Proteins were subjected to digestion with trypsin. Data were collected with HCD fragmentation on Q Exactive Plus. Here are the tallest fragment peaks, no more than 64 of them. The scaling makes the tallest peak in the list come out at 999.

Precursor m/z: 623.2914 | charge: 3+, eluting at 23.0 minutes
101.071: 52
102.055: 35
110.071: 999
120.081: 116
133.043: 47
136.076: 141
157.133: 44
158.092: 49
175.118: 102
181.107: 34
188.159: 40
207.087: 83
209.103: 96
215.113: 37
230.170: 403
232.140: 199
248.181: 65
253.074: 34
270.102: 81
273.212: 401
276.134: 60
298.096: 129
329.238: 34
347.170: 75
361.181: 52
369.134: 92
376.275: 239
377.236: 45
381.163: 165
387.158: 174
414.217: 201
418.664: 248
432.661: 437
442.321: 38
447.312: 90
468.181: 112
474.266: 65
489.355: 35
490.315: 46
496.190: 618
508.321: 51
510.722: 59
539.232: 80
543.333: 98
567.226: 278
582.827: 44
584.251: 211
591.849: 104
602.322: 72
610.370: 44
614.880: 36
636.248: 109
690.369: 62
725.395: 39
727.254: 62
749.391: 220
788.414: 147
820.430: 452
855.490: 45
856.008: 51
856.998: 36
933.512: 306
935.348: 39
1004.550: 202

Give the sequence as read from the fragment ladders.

The precursor's neutral mass is 1866.852 Da, given m/z 623.2914 and charge 3+.

Reading the y ions from the C-terminus, with water plus a proton (19.018) as the start:
y1 175.118: +156.100 = R
y2 232.140: +57.022 = G
y3 361.181: +129.041 = E
y4 474.266: +113.085 = L/I
y5 602.322: +128.056 = Q
y6 749.391: +147.069 = F
y7 820.430: +71.039 = A
y8 933.512: +113.082 = L/I
y9 1004.550: +71.038 = A
Whole peptide (MH+) minus the last y ion: 863.31 = a gap, left open

b series, read from the N-terminus, beginning at a proton (1.007):
b1 381.163: +380.156 = C(+47.98) with the terminal +229.16
b2 496.190: +115.027 = D
b3 567.226: +71.036 = A
b4 727.254: +160.028 = C(+57.02)
b6 935.348: +208.094 = perhaps A + H (order unknown)

From b 727.254, y 1004.550 and the neutral mass: 137.06 = H

The peptide in the match is [+229.1629]-C[+47.9847]DAC[+57.0215]HAIAFQLEGR, at 1866.856 Da by calculation. Note that the steps do not separate L from I.

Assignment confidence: 90%
Assigned peaks:
101.071  imm Q
102.055  imm E
110.071  imm H
120.081  imm F
133.043  imm C(cam)
158.092  y_1-17
175.118  y_1
181.107  int(HA-28)
209.103  int(HA)
215.113  y_2-17
230.170  cleaved tag
232.140  y_2
270.102  int(C[+57.0215]H-28)
276.134  int(FQ)
298.096  int(C[+57.0215]H)
347.170  int(AFQ)
361.181  y_3
369.134  int(AC[+57.0215]H)
381.163  b_1
432.661  b_5^2
468.181  b_6^2
474.266  y_4
496.190  b_2
539.232  a_3
567.226  b_3
602.322  y_5
727.254  b_4
749.391  y_6
820.430  y_7
933.512  y_8
935.348  b_6
1004.550  y_9